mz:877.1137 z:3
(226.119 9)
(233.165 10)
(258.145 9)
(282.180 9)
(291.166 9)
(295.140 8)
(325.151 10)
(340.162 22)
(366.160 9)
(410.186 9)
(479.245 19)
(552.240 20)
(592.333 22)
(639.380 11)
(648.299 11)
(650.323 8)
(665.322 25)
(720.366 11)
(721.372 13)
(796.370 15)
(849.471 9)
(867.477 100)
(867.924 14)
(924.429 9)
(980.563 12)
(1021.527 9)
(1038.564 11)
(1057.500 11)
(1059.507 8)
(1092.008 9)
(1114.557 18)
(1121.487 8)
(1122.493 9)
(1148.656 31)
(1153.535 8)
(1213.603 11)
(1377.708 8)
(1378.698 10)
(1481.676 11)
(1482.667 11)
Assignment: PAGNPDLMQQSLDNPAIPMHLIEK, 90%
Mods: none | Chemical formula: C114H185N31O36S2 | Intensity explained: 66% | Cleavages seen: 11 of 23 | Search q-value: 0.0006 | Measured neutral mass: 2628.319 Da | Order not fixed by the main ion series: P1-G3, P5-D6, Q10-L12, D13-N14, P15-A16, P18-M19, H20-K24
Assignments: 226.119 b3; 258.145 y2-H2O; 282.180 internal PAI; 340.162 b4; 366.160 internal PMH; 479.245 internal IPMH; 552.240 b6; 639.380 y5; 648.299 b7-NH3; 665.322 b7; 721.372 internal PMHLIE; 796.370 b8; 849.471 y7-H2O; 867.477 y7; 924.429 b9; 980.563 y8; 1121.487 b11-H2O; 1122.493 b11-NH3; 1148.656 y10; 1377.708 y12; 1481.676 b14; 1482.667 b14 isotope

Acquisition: Proteolysis: trypsin. Fragmentation method: HCD.